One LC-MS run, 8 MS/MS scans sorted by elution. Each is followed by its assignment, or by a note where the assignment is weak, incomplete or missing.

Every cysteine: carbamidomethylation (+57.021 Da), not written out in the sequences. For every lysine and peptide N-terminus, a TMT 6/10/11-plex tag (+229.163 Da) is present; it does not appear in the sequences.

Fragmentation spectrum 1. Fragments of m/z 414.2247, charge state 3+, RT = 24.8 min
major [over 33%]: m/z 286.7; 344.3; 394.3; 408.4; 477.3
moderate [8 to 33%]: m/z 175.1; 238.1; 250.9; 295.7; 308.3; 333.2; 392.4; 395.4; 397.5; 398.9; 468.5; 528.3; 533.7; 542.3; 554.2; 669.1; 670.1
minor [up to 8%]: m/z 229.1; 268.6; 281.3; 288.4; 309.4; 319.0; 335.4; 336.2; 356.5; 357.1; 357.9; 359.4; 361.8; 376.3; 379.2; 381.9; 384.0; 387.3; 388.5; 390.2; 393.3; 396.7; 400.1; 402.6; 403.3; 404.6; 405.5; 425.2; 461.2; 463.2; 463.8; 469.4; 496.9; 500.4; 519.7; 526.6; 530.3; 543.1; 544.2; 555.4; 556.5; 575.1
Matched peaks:
ion	m/z
y(1) +R	175.1
y(3) +HL	425.2
y(5) +DE	669.1
b(3)++ +RAD	286.7
b(4)++ +D	344.3
b(6)++ +EH	477.3
b(7)++ +L	533.7
y(4) or b(3)-H2O	554.2
precursor-H2O+++	408.4
y(5) isotope	670.1
Best match: RADDEHLR
Estimated probability: 90%
Precursor neutral mass: 1239.652 Da

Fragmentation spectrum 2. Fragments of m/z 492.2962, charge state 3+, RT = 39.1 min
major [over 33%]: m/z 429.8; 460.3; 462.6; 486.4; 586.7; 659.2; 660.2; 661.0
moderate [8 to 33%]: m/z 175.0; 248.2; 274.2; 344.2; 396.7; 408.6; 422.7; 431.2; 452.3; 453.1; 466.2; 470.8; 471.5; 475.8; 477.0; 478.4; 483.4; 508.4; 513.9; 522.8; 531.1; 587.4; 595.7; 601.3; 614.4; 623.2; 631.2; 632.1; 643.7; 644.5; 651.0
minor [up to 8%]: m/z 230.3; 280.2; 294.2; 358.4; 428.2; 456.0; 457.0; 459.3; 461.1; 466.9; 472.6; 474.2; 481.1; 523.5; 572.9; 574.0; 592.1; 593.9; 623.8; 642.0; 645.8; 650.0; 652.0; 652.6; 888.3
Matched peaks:
ion	m/z
y(1) +R	175.0
y(3) +QQ	431.2
y(5) +SL	631.2
y(8) +GAE	888.3
b(1) +K	587.4
b(1)++	294.2
b(2) +G	644.5
b(3)++ +A	358.4
b(4)++ +E	422.7
b(5)++ +S	466.2
b(6)++ +L	522.8
b(7)++ +Q	586.7
b(8)++ +Q	651.0
b(6)-H2O++	513.9
precursor-H2O+++	486.4
Best match: KGAESLQQR
Estimated probability: 90%
Precursor neutral mass: 1473.867 Da

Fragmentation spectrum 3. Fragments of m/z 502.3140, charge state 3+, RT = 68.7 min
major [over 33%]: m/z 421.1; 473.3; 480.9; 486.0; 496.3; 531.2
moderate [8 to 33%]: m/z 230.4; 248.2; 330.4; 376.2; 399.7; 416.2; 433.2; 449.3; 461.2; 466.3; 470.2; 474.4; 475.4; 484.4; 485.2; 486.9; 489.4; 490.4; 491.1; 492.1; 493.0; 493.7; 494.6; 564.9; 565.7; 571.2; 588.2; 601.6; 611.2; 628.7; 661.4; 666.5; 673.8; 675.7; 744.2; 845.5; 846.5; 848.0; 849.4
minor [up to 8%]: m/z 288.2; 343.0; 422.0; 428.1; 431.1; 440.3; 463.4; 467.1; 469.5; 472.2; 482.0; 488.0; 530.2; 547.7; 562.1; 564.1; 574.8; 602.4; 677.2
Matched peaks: none made
Best match: no peptide assigned
Precursor neutral mass: 1503.920 Da

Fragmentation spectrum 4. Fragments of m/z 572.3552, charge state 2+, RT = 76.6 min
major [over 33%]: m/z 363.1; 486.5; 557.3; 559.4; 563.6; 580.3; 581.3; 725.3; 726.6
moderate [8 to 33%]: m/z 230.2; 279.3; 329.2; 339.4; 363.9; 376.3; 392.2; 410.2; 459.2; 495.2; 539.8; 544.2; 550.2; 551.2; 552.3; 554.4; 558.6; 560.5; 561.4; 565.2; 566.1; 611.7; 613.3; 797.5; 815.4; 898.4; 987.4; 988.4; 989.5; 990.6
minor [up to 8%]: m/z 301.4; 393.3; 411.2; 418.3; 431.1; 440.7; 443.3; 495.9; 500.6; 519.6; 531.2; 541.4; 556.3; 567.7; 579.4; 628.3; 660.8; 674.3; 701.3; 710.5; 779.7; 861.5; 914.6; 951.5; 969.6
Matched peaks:
ion	m/z
y(4)	418.3
y(5) +L	531.2
y(7) +GI	701.3
y(8) +N	815.4
b(1) +V	329.2
b(2) +N	443.3
b(4) +GI	613.3
b(6) +LA	797.5
b(7) +T	898.4
b(8) +A	969.6
b(8)-H2O	951.5
a(1)	301.4
precursor-H2O++	563.6
Best match: VNGILATAR
Estimated probability: 95%
Precursor neutral mass: 1142.696 Da

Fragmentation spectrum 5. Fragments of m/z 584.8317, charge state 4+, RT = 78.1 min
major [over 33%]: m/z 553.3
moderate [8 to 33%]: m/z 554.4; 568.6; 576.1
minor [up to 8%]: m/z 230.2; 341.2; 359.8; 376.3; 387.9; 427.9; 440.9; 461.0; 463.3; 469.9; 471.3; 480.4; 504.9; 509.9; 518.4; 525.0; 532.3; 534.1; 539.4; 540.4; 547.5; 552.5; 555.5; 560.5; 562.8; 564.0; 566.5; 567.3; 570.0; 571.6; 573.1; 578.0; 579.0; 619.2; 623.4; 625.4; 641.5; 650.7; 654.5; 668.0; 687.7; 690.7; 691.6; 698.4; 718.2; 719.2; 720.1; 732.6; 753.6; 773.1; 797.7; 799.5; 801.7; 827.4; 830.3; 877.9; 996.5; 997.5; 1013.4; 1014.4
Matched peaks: none made
Best match: unidentified
Precursor neutral mass: 2335.298 Da

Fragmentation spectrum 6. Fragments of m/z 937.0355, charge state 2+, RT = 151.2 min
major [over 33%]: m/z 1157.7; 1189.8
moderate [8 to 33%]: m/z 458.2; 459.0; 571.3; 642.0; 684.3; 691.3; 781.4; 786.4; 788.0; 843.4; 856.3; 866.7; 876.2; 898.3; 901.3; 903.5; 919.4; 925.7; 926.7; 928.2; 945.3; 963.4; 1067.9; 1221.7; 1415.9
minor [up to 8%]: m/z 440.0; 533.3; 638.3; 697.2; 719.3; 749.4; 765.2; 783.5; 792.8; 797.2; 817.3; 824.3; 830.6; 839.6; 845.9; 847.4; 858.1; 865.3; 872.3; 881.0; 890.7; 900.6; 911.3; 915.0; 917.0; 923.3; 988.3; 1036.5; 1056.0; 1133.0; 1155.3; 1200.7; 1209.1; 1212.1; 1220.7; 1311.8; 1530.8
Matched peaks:
ion	m/z
y(5)	963.4
y(7) +PE	1189.8
y(9) +LI	1415.9
y(10) +D	1530.8
b(2) +LD	458.2
b(3) +L	571.3
b(4) +I	684.3
b(5) +P	781.4
b(9)	1311.8
precursor-H2O++	928.2
Best match: LDLIPETNWWK
Estimated probability: 80%
Precursor neutral mass: 1872.056 Da

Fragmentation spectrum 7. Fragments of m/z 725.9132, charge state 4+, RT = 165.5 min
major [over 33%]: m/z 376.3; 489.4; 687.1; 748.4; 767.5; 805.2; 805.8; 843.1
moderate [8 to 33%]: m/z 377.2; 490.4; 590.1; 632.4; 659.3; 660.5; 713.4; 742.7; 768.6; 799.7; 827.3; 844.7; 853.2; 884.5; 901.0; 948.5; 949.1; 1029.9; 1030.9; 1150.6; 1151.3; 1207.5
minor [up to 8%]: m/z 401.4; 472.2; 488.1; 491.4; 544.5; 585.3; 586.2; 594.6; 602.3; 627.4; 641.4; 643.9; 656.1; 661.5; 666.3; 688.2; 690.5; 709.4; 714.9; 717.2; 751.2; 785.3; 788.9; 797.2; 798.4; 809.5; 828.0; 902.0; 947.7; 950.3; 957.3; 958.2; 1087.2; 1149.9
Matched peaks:
ion	m/z
y(1) +K	376.3
y(2) +L	489.4
y(3) +L	602.3
y(4) +G	659.3
y(11)++	709.4
y(22)+++	853.2
b(5)	748.4
b(12)++	742.7
b(16)++	948.5
b(17)++ +Y	1029.9
b(14)++ or b(6)-H2O	827.3
b(9)-H2O or b(20)++	1150.6
y(1) isotope	377.2
y(2) isotope	490.4
y(4) isotope	660.5
Best match: NLFSGPHEGLSDIGLQYIAGLLK
Estimated probability: 98%
Precursor neutral mass: 2899.624 Da

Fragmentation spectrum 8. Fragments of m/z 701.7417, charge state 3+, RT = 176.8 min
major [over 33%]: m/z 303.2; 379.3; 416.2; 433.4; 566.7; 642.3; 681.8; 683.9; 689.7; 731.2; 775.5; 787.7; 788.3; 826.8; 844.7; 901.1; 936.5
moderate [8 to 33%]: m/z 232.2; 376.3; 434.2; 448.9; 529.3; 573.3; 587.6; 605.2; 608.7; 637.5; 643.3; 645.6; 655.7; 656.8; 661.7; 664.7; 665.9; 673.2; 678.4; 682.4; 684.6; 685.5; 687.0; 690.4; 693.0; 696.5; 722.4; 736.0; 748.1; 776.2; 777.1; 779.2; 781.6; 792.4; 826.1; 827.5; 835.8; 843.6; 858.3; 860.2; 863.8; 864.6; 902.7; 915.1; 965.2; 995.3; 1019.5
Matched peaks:
ion	m/z
y(2) +GR	232.2
y(3) +A	303.2
y(4) +L	416.2
y(5) +L	529.3
y(6) +L	642.3
b(3) +VPM[Oxidation]	573.3
b(5) +TT	775.5
b(7) +PF	1019.5
b(8)++ +L	566.7
b(11)++ +ESL	731.2
b(12)++ +L	788.3
b(13)++ +L	844.7
b(14)++ +L	901.1
b(15)++ +A	936.5
b(16)++ +G	965.2
y(6) isotope	643.3
Best match: VPM[Oxidation]TTPFLESLLLLAGR
Estimated probability: 90%
Precursor neutral mass: 2102.203 Da

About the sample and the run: Sample from Paratrimastix pyriformis. Sample details: material: cells; tmt channels: differential centrifugation subcellular fractions (LOPIT). Enzyme: trypsin. The fragmentation method was CID, and the measurements were made on Orbitrap Fusion. Low-resolution MS/MS; allow 0.5 m/z on fragment masses.